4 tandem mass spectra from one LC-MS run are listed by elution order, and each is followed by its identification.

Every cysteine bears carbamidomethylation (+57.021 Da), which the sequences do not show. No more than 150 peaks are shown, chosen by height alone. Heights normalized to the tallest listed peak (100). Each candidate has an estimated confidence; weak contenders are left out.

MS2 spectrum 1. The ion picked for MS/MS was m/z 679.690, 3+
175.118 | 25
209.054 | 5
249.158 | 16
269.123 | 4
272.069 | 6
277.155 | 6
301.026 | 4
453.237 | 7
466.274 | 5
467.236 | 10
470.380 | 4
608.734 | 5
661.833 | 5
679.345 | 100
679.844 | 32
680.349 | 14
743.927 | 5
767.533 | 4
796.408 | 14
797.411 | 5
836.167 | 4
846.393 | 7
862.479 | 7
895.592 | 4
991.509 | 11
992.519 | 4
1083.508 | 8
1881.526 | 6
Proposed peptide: YIERPHHIEFQILADR (90%)
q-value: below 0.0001
From protein: Pyruvate carboxylase, subunit A (pycA, A0A0K2GAB2)
Marked peaks:
175.12  y1
862.48  y7
991.51  y8
277.16  b2
796.41  b6
467.24  b7++
661.83  b10++
249.16  a2
797.41  b6 M+1
992.52  y8 M+1

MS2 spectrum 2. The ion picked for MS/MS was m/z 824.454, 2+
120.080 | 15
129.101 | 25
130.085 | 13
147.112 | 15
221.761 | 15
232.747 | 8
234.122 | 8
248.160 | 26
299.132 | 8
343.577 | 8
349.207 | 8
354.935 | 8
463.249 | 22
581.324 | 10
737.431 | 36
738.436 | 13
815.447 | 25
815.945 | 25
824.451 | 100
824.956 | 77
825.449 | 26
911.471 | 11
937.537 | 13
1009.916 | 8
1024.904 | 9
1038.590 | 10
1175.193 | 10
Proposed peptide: RVPGVIDVTTFGGTTK (90%)
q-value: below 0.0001
From protein: Putative Heavy metal efflux pump, CzcA family, Acriflavine resistance protein B (NITMOv2_2410, A0A0K2GCY9)
Marked peaks:
147.11  y1
248.16  y2
349.21  y3
463.25  y5
911.47  y9
737.43  b7
937.54  b9
1038.59  b10
129.10  y1-H2O
130.09  y1-NH3
815.45  precursor-H2O++
824.45  precursor++
581.32  internal PGVIDV
120.08  imm. F
738.44  b7 M+1
815.95  precursor-H2O++ M+1
824.96  precursor++ M+1

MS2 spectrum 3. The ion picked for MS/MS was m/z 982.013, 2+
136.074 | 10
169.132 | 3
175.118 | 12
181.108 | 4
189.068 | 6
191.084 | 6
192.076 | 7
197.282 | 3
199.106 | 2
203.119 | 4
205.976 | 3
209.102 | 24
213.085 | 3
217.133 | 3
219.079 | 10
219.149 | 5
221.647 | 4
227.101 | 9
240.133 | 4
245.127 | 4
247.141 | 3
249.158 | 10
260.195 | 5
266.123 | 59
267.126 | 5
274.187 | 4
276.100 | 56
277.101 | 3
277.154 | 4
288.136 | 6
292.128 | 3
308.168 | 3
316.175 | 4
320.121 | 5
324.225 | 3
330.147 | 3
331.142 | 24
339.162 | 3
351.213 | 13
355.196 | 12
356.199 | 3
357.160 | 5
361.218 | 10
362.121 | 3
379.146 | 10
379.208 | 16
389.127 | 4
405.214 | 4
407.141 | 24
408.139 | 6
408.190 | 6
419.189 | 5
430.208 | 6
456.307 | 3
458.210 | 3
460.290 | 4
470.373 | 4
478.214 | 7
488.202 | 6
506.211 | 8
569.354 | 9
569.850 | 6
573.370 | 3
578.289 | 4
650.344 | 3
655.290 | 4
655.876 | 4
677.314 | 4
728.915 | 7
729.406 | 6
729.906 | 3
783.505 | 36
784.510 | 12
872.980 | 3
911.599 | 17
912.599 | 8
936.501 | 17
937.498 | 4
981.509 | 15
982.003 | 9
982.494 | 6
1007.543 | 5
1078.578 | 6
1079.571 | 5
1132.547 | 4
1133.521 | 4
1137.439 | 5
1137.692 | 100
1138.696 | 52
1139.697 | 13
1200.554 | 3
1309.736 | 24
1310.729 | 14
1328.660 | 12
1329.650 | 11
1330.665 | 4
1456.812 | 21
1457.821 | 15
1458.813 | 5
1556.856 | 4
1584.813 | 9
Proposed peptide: SMGMVFGDPEKPLLVSVR selected as M+1 (90%)
Marked peaks:
175.12  y1
274.19  y2
361.22  y3
460.29  y4
573.37  y5
783.51  y7
911.60  y8
1137.69  y10
569.35  y10++
1309.74  y12
1456.81  y13
728.92  y13++
219.08  b2
276.10  b3
407.14  b4
506.21  b5
389.13  b4-H2O
488.20  b5-H2O
191.08  a2
379.15  a4
478.21  a5
981.51  precursor++
189.07  internal MG
199.11  internal PE-CO
213.09  internal DP
219.15  internal VF-CO
227.10  internal PE
247.14  internal VF
288.14  internal GMV
320.12  internal FGD
324.23  internal PLL
355.20  internal PEK
419.19  internal VFGD
277.10  b3 M+1
356.20  internal PEK M+1
569.85  y10++ M+1
784.51  y7 M+1
912.60  y8 M+1
982.00  precursor++ M+1
1138.70  y10 M+1
1139.70  y10 M+2
1310.73  y12 M+1
1457.82  y13 M+1
1458.81  y13 M+2

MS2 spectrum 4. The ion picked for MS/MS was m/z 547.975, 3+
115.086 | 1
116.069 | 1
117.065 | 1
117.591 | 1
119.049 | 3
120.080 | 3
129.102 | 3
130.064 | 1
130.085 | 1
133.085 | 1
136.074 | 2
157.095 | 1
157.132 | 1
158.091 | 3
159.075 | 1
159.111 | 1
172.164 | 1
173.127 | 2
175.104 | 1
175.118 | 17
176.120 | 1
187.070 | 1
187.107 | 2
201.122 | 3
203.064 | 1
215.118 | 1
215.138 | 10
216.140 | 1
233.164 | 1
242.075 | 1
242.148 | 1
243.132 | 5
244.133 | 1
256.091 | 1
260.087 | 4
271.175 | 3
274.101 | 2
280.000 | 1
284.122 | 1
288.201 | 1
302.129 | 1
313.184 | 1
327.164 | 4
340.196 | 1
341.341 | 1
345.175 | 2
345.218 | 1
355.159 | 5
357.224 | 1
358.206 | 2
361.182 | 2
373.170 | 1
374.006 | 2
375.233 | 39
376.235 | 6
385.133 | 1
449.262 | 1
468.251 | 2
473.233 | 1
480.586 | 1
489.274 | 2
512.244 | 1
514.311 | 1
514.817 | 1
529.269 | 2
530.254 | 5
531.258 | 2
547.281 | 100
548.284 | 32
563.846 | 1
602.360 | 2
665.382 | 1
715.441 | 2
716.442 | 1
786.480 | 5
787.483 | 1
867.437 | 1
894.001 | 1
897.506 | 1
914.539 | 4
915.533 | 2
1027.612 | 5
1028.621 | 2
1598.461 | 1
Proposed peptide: LEADSVLQAILKGER (99%)
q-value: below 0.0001
From protein: Alanine--tRNA ligase (alaS, A0A0K2GD80)
Marked peaks:
175.12  y1
361.18  y3
489.27  y4
602.36  y5
715.44  y6
786.48  y7
914.54  y8
1027.61  y9
514.31  y9++
563.85  y10++
243.13  b2
158.09  y1-NH3
897.51  y8-NH3
449.26  y8-NH3++
215.14  a2
256.09  internal ADS-H2O
274.10  internal ADS
313.18  internal LQA
373.17  internal ADSV
176.12  y1 M+1
216.14  a2 M+1
244.13  b2 M+1
514.82  y9++ M+1
716.44  y6 M+1
787.48  y7 M+1
1028.62  y9 M+1

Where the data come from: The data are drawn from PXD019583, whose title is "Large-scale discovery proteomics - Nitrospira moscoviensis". The biological material was derived from Nitrospira moscoviensis. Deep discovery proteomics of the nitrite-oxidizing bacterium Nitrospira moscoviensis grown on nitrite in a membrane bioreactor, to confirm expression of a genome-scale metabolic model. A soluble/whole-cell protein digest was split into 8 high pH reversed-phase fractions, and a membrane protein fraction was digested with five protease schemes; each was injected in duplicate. Sample conditions: run type: fraction series; strain: M-1; genome: NZ_CP011801.1; material: cells; medium: NOB mineral salts medium with nitrite; setting: membrane bioreactor, steady state; extract: soluble protein fraction, high pH reversed-phase fractionated; fraction: high pH fraction 6. Proteins were cut into peptides with trypsin. Which instrument? Q Exactive.